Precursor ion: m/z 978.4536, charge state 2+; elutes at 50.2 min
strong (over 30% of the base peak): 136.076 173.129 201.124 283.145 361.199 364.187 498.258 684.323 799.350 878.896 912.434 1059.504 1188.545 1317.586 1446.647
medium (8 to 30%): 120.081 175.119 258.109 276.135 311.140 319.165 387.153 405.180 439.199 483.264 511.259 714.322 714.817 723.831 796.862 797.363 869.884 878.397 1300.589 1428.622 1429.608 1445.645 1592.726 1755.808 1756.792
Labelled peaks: {"y1 +R": 175.12, "y2 +W": 361.20, "y3 +H": 498.26, "y5 +GE": 684.32, "y6 +D": 799.35, "y7 +L": 912.43, "y8 +F": 1059.50, "y9 +E": 1188.55, "y10 +E": 1317.59, "y11 +Q": 1445.65, "y12 +F": 1592.73, "y12 2+": 796.86, "y13 2+ +Y": 878.40, "b2 +TV": 201.12, "b3 +Y": 364.19, "b4 +F": 511.26, "y11-NH3": 1428.62, "y11-H2O 2+": 714.32, "y11-NH3 2+": 714.82, "y13-NH3 2+": 869.88, "a2": 173.13, "a4": 483.26, "internal-QE": 258.11, "internal-FQ": 276.14, "internal-YF-CO": 283.15, "internal-YF": 311.14, "internal-QEE": 387.15, "internal-FQE": 405.18, "internal-YFQ": 439.20, "imm F": 120.08, "imm Y": 136.08, "y12 2+ isotope": 797.36, "y13 2+ isotope": 878.90, "y11 isotope": 1446.65}
Potential peptides:
1. TVYFQEEFLDGEHWR, firm, 99%
Monoisotopic mass: 1954.8850 Da | Precursor mass error: +3.9 ppm | Share of listed intensity explained: 94% | Cleavages seen: 12 of 14 | Protein: Calreticulin-3 (CALR3, Q96L12) | Position in protein: 20-34 | Protein's organism: Homo sapiens | Precursor neutral mass: 1954.893 Da

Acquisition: The sample was taken from Homo sapiens. Acquired with HCD fragmentation.